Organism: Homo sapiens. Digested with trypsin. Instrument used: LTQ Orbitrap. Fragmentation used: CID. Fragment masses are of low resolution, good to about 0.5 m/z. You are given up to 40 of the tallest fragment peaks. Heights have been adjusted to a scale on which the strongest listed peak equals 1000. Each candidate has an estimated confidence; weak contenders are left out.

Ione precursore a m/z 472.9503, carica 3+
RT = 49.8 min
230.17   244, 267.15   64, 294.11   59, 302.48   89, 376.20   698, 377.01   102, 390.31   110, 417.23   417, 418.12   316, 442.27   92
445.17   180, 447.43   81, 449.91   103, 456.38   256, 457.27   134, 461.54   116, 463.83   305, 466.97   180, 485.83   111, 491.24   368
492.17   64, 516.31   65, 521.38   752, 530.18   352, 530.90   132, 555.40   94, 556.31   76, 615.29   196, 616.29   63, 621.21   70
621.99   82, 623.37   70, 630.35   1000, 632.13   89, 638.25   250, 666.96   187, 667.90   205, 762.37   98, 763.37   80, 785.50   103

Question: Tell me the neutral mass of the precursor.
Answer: By the relation M = (m/z − 1.00728) × 3, M is 1415.829 Da.

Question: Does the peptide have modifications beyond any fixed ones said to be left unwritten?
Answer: Modified: yes (a TMT 6/10/11-plex tag on the N-terminus and a TMT 6/10/11-plex tag on K7).

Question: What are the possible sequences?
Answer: [TMT6plex]-RFVFFDK[TMT6plex]
Match confidence: firm

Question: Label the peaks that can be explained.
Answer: 376.20 y1 | 491.24 y2 | 638.25 y3 | 785.50 y4 | 267.15 b2^2 | 390.31 b4^2 | 463.83 b5^2 | 521.38 b6^2 | 621.21 y3-NH3 | 615.29 b3-NH3 | 466.97 parent-H2O^3 | 377.01 y1 13C | 492.17 y2 13C | 616.29 b3-NH3 13C

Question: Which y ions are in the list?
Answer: y1, y2, y3 and y4.

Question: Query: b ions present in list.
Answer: b2, b4, b5 and b6.

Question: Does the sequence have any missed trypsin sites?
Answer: The count is 1, after R1.